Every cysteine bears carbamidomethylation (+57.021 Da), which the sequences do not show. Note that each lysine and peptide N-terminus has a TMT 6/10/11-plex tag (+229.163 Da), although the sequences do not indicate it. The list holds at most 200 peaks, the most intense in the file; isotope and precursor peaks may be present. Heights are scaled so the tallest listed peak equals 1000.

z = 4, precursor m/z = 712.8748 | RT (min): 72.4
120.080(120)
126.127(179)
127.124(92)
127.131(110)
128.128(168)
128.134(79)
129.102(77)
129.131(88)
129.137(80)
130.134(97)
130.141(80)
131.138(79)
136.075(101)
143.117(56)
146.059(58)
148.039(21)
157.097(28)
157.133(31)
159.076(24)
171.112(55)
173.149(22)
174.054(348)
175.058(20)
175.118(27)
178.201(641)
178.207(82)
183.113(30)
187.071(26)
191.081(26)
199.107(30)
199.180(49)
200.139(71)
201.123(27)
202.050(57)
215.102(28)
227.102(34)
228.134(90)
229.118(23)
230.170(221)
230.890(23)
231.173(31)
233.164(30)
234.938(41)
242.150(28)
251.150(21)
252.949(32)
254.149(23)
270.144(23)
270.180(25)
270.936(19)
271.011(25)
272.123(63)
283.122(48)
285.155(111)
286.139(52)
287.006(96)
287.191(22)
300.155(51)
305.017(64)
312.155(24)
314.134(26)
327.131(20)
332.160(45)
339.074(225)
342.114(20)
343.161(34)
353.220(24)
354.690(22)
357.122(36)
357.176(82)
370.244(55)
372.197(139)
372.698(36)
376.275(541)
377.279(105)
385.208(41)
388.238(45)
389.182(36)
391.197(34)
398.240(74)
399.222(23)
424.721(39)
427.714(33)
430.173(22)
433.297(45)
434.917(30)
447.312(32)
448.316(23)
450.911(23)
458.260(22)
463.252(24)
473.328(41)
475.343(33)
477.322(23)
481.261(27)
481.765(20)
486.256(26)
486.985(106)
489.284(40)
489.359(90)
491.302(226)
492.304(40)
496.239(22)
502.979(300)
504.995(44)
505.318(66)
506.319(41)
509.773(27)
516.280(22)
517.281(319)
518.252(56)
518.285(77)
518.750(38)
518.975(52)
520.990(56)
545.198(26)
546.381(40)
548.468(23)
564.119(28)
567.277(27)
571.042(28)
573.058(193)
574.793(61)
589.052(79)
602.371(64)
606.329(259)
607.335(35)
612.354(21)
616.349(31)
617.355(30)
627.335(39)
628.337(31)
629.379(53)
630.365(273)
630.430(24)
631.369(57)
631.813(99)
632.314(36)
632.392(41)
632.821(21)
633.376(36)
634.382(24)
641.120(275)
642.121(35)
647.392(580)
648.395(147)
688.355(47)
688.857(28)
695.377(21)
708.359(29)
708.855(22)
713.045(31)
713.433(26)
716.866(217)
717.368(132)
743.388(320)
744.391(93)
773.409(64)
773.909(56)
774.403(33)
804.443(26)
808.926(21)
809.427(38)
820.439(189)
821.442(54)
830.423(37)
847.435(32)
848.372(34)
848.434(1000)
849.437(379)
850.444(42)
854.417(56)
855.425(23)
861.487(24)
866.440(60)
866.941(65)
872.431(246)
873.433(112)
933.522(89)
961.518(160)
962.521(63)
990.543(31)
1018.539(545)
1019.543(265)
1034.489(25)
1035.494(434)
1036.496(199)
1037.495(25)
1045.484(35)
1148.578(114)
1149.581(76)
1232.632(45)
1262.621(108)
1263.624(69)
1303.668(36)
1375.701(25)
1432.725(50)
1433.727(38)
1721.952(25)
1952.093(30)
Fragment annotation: 126.127 reporter ion, 127.124 reporter ion, 127.131 reporter ion, 128.128 reporter ion, 128.134 reporter ion, 129.102 internal GV-CO, 129.131 reporter ion, 129.137 reporter ion, 130.134 reporter ion, 130.141 reporter ion, 131.138 reporter ion, 136.075 imm(Y), 143.117 internal LG-CO, 157.097 internal GV, 159.076 internal DA-CO, 171.112 internal LG, 187.071 internal DA, 200.139 internal LN-CO, 215.102 internal VD, 228.134 internal LN, 230.170 whole tag, 231.173 whole tag isotope, 242.150 internal ALG, 270.180 internal LGV, 272.123 internal GVD, 285.155 internal GLN, 286.139 internal VDA, 287.191 b1, 300.155 internal DAL, 332.160 internal LW[Dioxidation], 343.161 internal GVDA, 357.176 internal DALG, 372.197 y4^2+, 372.698 y4^2+ isotope, 376.275 y1, 377.279 y1 isotope, 385.208 internal LGVD, 388.238 b2, 389.182 internal W[Dioxidation]LG, 391.197 internal NIY, 398.240 internal LGLN, 399.222 internal VDAL, 427.714 y5-H2O^2+, 430.173 internal YEH, 489.284 a3, 491.302 y2, 492.304 y2 isotope, 517.281 b3, 518.252 y6^2+, 518.285 b3 isotope, 518.750 y6^2+ isotope, 545.198 internal YEHD, 574.793 y7^2+, 602.371 a4, 606.329 y3, 607.335 y3 isotope, 612.354 b4-H2O, 630.365 b4, 631.369 b4 isotope, 631.813 y8^2+, 632.314 y8^2+ isotope, 632.821 y8^2+ 2nd isotope, 688.355 y9^2+, 688.857 y9^2+ isotope, 716.866 y10^2+, 717.368 y10^2+ isotope, 743.388 y4, 744.391 y4 isotope, 773.409 y11^2+, 773.909 y11^2+ isotope, 808.926 y12^2+, 809.427 y12^2+ isotope, 820.439 a5, 821.442 a5 isotope, 830.423 b5-H2O, 848.434 b5, 849.437 b5 isotope, 850.444 b5 2nd isotope, 854.417 y5-H2O, 855.425 y5-H2O isotope, 866.440 y13^2+, 866.941 y13^2+ isotope, 872.431 y5, 873.433 y5 isotope, 933.522 a6, 961.518 b6, 962.521 b6 isotope, 990.543 a7, 1018.539 b7, 1019.543 b7 isotope, 1035.494 y6, 1036.496 y6 isotope, 1037.495 y6 2nd isotope, 1148.578 y7, 1149.581 y7 isotope, 1232.632 b9, 1262.621 y8, 1263.624 y8 isotope, 1303.668 b10, 1375.701 y9, 1432.725 y10, 1433.727 y10 isotope
What it could be:
- GTELW[Dioxidation]LGVDALGLNIYEHDDK, fairly high
Chemical formula: C122[13C]8H200N28[15N]2O41
Precursor error: +0.2 ppm
Share of listed intensity explained: 65%
Bonds covered: 20 of 20
Species: Mus musculus
Precursor neutral mass: 2847.470 Da
Order not fixed by the main ion series: none

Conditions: Species of origin: Mus musculus. Sample details: run type: fraction series; material: liver; genotype: Hlcs floxed; time: 24 h fasted; tmt mix: eGFP-injected control and iCre-injected Hlcs liver knockout; fraction: 7. The proteins underwent trypsin digestion. The measurements used Orbitrap Fusion Lumos as the mass spectrometer and HCD for fragmentation.